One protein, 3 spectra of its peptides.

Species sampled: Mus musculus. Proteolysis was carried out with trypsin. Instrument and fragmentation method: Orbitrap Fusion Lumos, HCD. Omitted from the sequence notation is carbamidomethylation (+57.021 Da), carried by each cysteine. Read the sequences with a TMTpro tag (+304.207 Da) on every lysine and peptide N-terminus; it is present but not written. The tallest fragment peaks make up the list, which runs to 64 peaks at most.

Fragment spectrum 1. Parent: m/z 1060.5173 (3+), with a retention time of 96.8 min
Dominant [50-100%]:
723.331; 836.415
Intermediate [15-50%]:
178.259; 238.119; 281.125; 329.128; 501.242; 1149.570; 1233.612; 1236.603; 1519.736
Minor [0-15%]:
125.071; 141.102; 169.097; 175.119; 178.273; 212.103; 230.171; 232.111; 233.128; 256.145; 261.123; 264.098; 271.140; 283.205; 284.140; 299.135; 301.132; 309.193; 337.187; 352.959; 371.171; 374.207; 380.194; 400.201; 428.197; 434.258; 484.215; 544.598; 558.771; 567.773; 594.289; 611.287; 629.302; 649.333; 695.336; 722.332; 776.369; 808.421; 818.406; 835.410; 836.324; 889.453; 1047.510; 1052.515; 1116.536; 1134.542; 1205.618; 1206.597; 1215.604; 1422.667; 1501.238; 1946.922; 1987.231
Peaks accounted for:
141.10  internal-PA-28
169.10  internal-PA
175.12  y1
212.10  internal-PN
233.13  internal-PY-28
256.15  internal-PW-28
261.12  internal-PY
281.13  internal-PNS-18
284.14  internal-PW
299.14  internal-PNS
329.13  internal-PAC
371.17  internal-PWS
374.21  internal-PYL
428.20  internal-VPAC
434.26  b1
484.22  y4-17
501.24  y4
594.29  b2
611.29  y5-18
629.30  y5
649.33  internal-PYLFQ
695.34  a3
723.33  b3
776.37  y6
808.42  a4
818.41  b4-18
836.42  b4
889.45  y7
1047.51  b6
1052.52  y8
1116.54  b7-18
1134.54  b7
1149.57  y9
1205.62  a8
1215.60  b8-18
1233.61  b8
1236.60  y10
1519.74  y12
1946.92  y16
Rank 1: ECELPNSVPACVPWSPYLFQPNDR, 99%

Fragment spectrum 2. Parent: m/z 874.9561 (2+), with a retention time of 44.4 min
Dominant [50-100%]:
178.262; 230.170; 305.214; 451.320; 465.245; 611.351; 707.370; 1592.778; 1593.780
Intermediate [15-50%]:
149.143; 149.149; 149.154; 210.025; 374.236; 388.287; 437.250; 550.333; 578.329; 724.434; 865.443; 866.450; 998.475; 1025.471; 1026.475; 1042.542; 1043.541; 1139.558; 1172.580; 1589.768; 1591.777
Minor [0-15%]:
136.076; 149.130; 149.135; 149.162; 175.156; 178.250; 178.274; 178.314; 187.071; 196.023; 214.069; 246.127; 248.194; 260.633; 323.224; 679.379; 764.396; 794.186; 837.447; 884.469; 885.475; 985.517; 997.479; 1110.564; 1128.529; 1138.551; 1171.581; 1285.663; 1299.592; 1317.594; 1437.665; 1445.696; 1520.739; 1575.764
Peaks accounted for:
305.21  tag ion
437.25  a1
451.32  y1
465.25  b1
550.33  a2
578.33  b2
611.35  y2
679.38  a3
707.37  b3
724.43  y3
764.40  b4
837.45  a5
865.44  b5
866.45  prec-17(2+)
884.47  y4
885.48  y4 iso1
985.52  y5
997.48  a6
1025.47  b6
1042.54  y6
1043.54  y6 iso1
1110.56  a7
1138.55  b7
1171.58  y7
Rank 1: CIEGTCICK, 99%

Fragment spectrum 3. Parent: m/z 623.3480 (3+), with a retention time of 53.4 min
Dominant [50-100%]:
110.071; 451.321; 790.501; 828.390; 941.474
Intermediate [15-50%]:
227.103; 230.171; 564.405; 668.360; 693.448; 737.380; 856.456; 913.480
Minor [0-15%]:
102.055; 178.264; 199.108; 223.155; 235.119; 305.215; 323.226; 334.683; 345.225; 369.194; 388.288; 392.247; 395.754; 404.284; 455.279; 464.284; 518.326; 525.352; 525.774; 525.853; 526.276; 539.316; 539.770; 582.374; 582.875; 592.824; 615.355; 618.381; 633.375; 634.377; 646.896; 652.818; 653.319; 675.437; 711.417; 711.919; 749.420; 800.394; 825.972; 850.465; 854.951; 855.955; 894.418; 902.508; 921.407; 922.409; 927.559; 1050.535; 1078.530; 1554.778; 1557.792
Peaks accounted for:
102.06  immonium E
110.07  immonium H
199.11  internal-PE-28
227.10  internal-PE
235.12  internal-HP
305.22  tag ion
392.25  b1
395.75  y4(2+)
451.32  y1
455.28  y5-18(2+)
464.28  y5(2+)
539.32  b2
539.77  b6(2+)
564.41  y2
652.82  b8(2+)
653.32  b8(2+) iso1
668.36  b3
675.44  y3-18
693.45  y3
790.50  y4
800.39  a4
828.39  b4
913.48  a5
927.56  y5
941.47  b5
1050.54  a6
1078.53  b6
Rank 1: SFECLHPEIK, 99%

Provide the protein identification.
Complement factor I (Cfi, Q61129).

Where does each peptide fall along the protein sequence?
CIEGTCICK (57-65), SFECLHPEIK (93-102), ECELPNSVPACVPWSPYLFQPNDR (463-486).

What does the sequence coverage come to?
Covered: 43 of 603 residues = 7%.